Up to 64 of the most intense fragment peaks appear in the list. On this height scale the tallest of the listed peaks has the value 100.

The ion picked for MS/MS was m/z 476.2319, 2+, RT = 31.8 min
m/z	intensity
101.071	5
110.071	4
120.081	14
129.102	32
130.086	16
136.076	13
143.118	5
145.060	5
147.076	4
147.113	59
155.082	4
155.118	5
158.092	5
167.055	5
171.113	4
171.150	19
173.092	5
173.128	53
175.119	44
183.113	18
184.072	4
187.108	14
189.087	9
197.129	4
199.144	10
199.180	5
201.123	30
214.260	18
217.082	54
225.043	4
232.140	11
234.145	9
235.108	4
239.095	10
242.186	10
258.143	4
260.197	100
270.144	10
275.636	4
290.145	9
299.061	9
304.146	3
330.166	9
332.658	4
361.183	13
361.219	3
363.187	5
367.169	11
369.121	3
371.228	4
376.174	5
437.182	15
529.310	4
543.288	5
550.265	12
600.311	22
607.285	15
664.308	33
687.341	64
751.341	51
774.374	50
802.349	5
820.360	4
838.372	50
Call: LSSGGIM[Oxidation]DR (confident)
Calculated monoisotopic mass: 950.4491 Da
Mass error: +0.1 ppm
Backbone bonds with an ion: 8 of 8
From protein: Protocadherin Fat 4 (FAT4, A0A2B4T2G2)
Peak identities:
mz,ion
175.119,y1+ +R
290.145,y2+ +D
437.182,y3+ +M[Oxidation]
550.265,y4+ +I
275.636,y4++
607.285,y5+ +G
304.146,y5++
664.308,y6+ +G
332.658,y6++
751.341,y7+ +S
376.174,y7++
838.372,y8+ +S
201.123,b2+ +LS
158.092,y1-NH3+
543.288,y5-CH4SO+
600.311,y6-CH4SO+
687.341,y7-CH4SO+
367.169,y7-H2O++
774.374,y8-CH4SO+
820.360,y8-H2O+
183.113,b2-H2O+
270.144,b3-H2O+
173.128,a2+

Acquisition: The peptides come from proteins digested with trypsin. MS/MS acquired on Q Exactive HF.